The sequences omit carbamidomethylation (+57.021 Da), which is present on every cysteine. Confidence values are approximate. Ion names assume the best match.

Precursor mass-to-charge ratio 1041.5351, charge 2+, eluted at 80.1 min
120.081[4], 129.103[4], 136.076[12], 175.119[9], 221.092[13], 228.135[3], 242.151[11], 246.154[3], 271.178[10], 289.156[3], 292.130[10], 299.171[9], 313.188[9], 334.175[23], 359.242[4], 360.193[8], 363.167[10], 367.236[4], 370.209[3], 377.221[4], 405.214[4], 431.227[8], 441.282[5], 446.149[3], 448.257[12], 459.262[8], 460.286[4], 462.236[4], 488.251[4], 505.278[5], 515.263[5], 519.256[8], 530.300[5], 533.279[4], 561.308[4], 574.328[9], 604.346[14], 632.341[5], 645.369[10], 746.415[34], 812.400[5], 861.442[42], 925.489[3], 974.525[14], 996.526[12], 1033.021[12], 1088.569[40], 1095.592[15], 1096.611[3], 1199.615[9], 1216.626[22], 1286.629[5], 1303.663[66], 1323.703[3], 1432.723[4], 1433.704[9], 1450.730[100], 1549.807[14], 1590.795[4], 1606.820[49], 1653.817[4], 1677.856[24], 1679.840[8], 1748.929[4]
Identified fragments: 120.08 (Imm-F), 136.08 (Imm-Y), 175.12 (y1), 221.09 (b2), 228.14 (internal NI), 242.15 (internal GLA), 246.15 (y2), 299.17 (internal AAGV), 313.19 (internal GLAA), 334.18 (b3), 359.24 (y3), 363.17 (internal FSQ), 377.22 (a4), 405.21 (b4), 460.29 (y4), 462.24 (internal VFSQ), 515.26 (b6-H2O), 574.33 (y5), 604.35 (a7), 632.34 (b7), 645.37 (y6), 746.42 (y7), 861.44 (y8), 974.53 (y9), 1033.02 (prec-NH3++), 1088.57 (y10), 1199.62 (y11-NH3), 1216.63 (y11), 1286.63 (y12-NH3), 1303.66 (y12), 1432.72 (y13-H2O), 1433.70 (y13-NH3), 1450.73 (y13), 1549.81 (y14), 1606.82 (y15), 1677.86 (y16)
Proposed peptide: YGLAAGVFSQNIDTANTLAR
Estimated confidence: near certain
Mods: none
Theoretical neutral mass: 2081.0542 Da
Mass error: +0.7 ppm
Intensity explained: 78%
Backbone bonds with an ion: 18 of 19
Protein: Aldehyde dehydrogenase family 2 member B7d (ADH2B7d, A0A3Q7H4T5)
Position in protein: 453-472
Observed mass: 2081.056 Da

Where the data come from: Species of origin: Solanum lycopersicum. Sample conditions: strain: Micro-Tom; material: stamens from 10 mm floral buds. The proteins were cleaved with trypsin. Instrument = Q Exactive.